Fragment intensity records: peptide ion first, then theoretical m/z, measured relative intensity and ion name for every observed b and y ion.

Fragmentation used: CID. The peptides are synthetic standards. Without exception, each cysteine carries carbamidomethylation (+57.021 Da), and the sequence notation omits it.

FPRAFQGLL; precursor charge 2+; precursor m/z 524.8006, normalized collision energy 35
459.25 <9999> "b8++"
804.42 <3540> "b7"
804.47 <3540> "y7"
747.39 <2815> "b6"
917.50 <2033> "b8"
402.71 <1937> "b7++"
402.74 <1937> "y7++"
245.13 <1255> "b2"
245.19 <1255> "y2"
451.27 <1103> "y8++"
619.34 <1052> "b5"
401.23 <627> "b3"
472.27 <532> "b4"
430.27 <526> "y4"
302.21 <449> "y3"
374.20 <352> "b6++"
901.53 <255> "y8"
648.37 <167> "y6"
577.33 <139> "y5"
310.17 <27> "b5++"

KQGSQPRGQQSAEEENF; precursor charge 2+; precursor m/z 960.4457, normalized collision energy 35
877.91 <9999> "b16++"
820.88 <7778> "b15++"
1391.62 <4975> "y12"
756.36 <3369> "b14++"
1663.73 <2929> "y15"
691.84 <2395> "b13++"
1253.63 <2159> "b12"
896.40 <1997> "y16++"
1095.57 <1731> "b10"
738.29 <1322> "y6"
1382.68 <1100> "b13"
782.43 <1066> "b7"
832.37 <1020> "y15++"
803.86 <931> "y14++"
839.45 <748> "b8"
647.79 <574> "y11++"
825.33 <553> "y7"
967.51 <522> "b9"
1138.46 <520> "y10"
1519.68 <515> "y13"
1182.60 <506> "b11"
696.31 <449> "y12++"
591.80 <437> "b11++"
401.21 <427> "b4"
529.27 <399> "b5"
1511.72 <396> "b14"
1606.71 <321> "y14"
1640.76 <306> "b15"
760.34 <301> "y13++"
626.33 <293> "b6"
484.26 <265> "b9++"
667.26 <213> "y5"
627.32 <211> "b12++"
314.18 <208> "b3"
538.21 <195> "y4"
953.38 <193> "y8"
409.17 <107> "y3"
1081.44 <94> "y9"
1791.79 <88> "y16"
548.29 <72> "b10++"
280.13 <56> "y2"
420.23 <41> "b8++"

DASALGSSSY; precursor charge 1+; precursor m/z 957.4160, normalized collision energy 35
613.28 <9999> "y6"
776.34 <7983> "b9"
602.28 <7758> "b7"
689.31 <6567> "b8"
458.22 <4765> "b5"
684.32 <3918> "y7"
771.35 <3855> "y8"
515.25 <3308> "b6"
500.20 <2639> "y5"
345.14 <712> "b4"
356.15 <274> "y3"
842.39 <268> "y9"
443.18 <256> "y4"
274.10 <70> "b3"
269.11 <47> "y2"

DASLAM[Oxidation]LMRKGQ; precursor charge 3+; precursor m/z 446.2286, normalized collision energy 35
575.81 <9999> "y10++"
475.75 <4157> "y8++"
532.29 <2541> "y9++"
187.07 <1748> "b2"
595.80 <1647> "b11++"
567.29 <1114> "b10++"
274.10 <564> "b3"
387.19 <549> "b4"
147.08 <504> "y1"
488.29 <388> "y4"
440.23 <356> "y7++"
204.10 <241> "y2"
332.19 <211> "y3"
366.71 <154> "y6++"
611.33 <133> "y11++"
458.22 <117> "b5"
605.26 <107> "b6"
503.25 <100> "b9++"
619.33 <84> "y5"
310.17 <36> "y5++"
718.34 <23> "b7"
732.42 <15> "y6"
849.38 <3> "b8"
950.49 <1> "y8"
1005.49 <1> "b9"

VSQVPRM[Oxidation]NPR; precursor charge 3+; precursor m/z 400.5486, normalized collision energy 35
507.27 <9999> "y8++"
550.79 <8598> "y9++"
393.71 <2297> "y6++"
443.24 <1522> "y7++"
187.11 <906> "b2"
386.21 <236> "y3"
315.17 <231> "b3"
414.23 <216> "b4"
533.25 <67> "y4"
345.18 <59> "y5++"
272.17 <33> "y2"
513.26 <28> "b9++"
175.12 <17> "y1"
511.29 <8> "b5"
464.74 <7> "b8++"
267.13 <6> "y4++"
193.61 <4> "y3++"
136.59 <2> "y2++"
689.35 <2> "y5"
786.40 <1> "y6"
667.39 <1> "b6"

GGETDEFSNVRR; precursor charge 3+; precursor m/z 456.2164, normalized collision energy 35
562.28 <9999> "y9++"
511.75 <4477> "y8++"
626.80 <3938> "y10++"
389.72 <2668> "y6++"
316.19 <1200> "y5++"
345.14 <1084> "b4"
244.09 <1055> "b3"
272.67 <214> "y4++"
175.12 <211> "y1"
454.24 <180> "y7++"
596.77 <179> "b11++"
589.21 <111> "b6"
331.22 <110> "y2"
736.28 <105> "b7"
631.36 <67> "y5"
655.31 <52> "y11++"
166.11 <33> "y2++"
544.33 <30> "y4"
823.31 <15> "b8"
778.43 <10> "y6"
460.17 <7> "b5"
1123.55 <2> "y9"

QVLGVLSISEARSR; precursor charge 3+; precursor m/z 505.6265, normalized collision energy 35
644.37 <9999> "y12++"
587.83 <5405> "y11++"
453.24 <4118> "y8++"
559.32 <2553> "y10++"
509.79 <1128> "y9++"
409.73 <699> "y7++"
353.19 <577> "y6++"
489.29 <494> "y4"
228.13 <492> "b2"
245.15 <440> "y4++"
341.22 <239> "b3"
262.15 <218> "y2"
705.36 <214> "y6"
693.91 <203> "y13++"
810.51 <187> "b8"
627.36 <179> "b12++"
670.88 <162> "b13++"
618.33 <140> "y5"
175.12 <138> "y1"
418.25 <130> "y3"
697.42 <93> "b7"
398.24 <77> "b4"
818.45 <63> "y7"
610.39 <61> "b6"
905.48 <55> "y8"
897.54 <22> "b9"
1026.58 <14> "b10"
1117.63 <4> "y10"
1018.56 <3> "y9"

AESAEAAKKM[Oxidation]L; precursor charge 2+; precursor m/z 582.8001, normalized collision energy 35
482.76 <9999> "y9++"
677.40 <3366> "y6"
886.46 <3144> "b9"
517.25 <2242> "b10++"
606.36 <2110> "y5"
806.44 <1546> "y7"
407.23 <1506> "y3"
964.51 <1269> "y9"
535.33 <1240> "y4"
201.09 <1113> "b2"
279.14 <1031> "y2"
439.24 <954> "y8++"
288.12 <922> "b3"
630.27 <833> "b7"
547.28 <802> "y10++"
877.48 <617> "y8"
559.24 <576> "b6"
488.20 <510> "b5"
359.16 <470> "b4"
403.73 <334> "y7++"
758.37 <329> "b8"
339.20 <141> "y6++"
303.69 <10> "y5++"
1093.56 <9> "y10"
1033.50 <7> "b10"

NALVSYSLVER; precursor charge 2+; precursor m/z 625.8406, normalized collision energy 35
853.44 <9999> "y7"
952.51 <6528> "y8"
766.41 <5170> "y6"
299.17 <4733> "b3"
398.24 <3195> "b4"
603.35 <2973> "y5"
485.27 <2654> "b5"
533.30 <1473> "y9++"
1065.59 <1251> "y9"
648.34 <1148> "b6"
516.31 <871> "y4"
403.23 <701> "y3"
735.37 <580> "b7"
947.52 <541> "b9"
1076.56 <426> "b10"
568.82 <361> "y10++"
304.16 <358> "y2"
848.45 <330> "b8"
476.76 <259> "y8++"
186.09 <249> "b2"
383.71 <166> "y6++"
427.22 <150> "y7++"
1136.63 <61> "y10"
302.18 <34> "y5++"

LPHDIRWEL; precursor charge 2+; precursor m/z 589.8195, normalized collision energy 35
484.75 <9999> "y7++"
533.28 <1129> "y8++"
524.27 <574> "b8++"
831.44 <341> "y6"
716.41 <318> "y5"
968.49 <254> "y7"
463.23 <126> "b4"
348.20 <118> "b3"
603.32 <88> "y4"
918.49 <56> "b7"
211.14 <51> "b2"
732.42 <40> "b6"
576.31 <34> "b5"
447.22 <27> "y3"
261.14 <24> "y2"
1047.54 <18> "b8"
1065.55 <16> "y8"
302.17 <6> "y4++"
416.22 <6> "y6++"
232.12 <2> "b4++"

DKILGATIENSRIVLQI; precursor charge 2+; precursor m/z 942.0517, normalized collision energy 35
876.50 <9999> "b16++"
812.48 <5927> "b15++"
812.49 <5927> "b8"
1413.81 <4160> "y13"
1071.62 <4091> "y9"
884.54 <3728> "y16++"
1285.75 <3347> "y11"
755.93 <3232> "b14++"
1510.86 <2780> "b14"
1526.89 <2398> "y14"
1184.70 <2336> "y10"
699.40 <1647> "b7"
1623.94 <1571> "b15"
598.36 <1503> "b6"
828.53 <1498> "y7"
1356.78 <1395> "y12"
741.50 <1307> "y6"
470.30 <1099> "b4"
1411.79 <1082> "b13"
357.21 <886> "b3"
1298.71 <831> "b12"
1055.57 <827> "b10"
706.40 <696> "b13++"
373.24 <537> "y3"
1639.97 <458> "y15"
649.86 <437> "b12++"
527.32 <394> "b5"
1142.61 <360> "b11"
585.40 <280> "y5"
471.27 <269> "b9++"
707.41 <205> "y13++"
763.95 <204> "y14++"
472.31 <143> "y4"
528.29 <139> "b10++"
536.31 <99> "y9++"
942.57 <55> "y8"
643.38 <46> "y11++"
941.53 <12> "b9"